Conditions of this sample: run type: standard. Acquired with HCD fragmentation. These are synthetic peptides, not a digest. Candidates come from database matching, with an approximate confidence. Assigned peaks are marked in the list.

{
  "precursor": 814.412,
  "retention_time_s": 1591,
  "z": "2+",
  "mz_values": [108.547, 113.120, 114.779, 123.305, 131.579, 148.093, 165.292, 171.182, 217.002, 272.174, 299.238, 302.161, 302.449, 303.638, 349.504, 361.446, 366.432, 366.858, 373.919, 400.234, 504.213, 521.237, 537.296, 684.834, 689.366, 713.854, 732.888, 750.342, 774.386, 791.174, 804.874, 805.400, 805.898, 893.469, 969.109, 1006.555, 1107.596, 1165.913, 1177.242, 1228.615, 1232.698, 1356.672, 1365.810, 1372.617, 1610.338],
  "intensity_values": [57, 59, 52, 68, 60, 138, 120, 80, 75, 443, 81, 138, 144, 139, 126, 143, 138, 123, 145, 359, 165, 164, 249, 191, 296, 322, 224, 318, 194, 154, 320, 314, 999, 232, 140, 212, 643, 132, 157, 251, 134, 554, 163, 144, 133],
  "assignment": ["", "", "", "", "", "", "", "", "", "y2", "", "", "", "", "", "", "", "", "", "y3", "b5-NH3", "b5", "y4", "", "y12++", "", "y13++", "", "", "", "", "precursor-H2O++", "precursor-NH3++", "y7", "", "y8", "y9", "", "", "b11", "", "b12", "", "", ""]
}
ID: YSGNVTIENIHQPR
Probability: 99%
Close rivals: none found
Modified residues: none; Formula: C70H110N22O23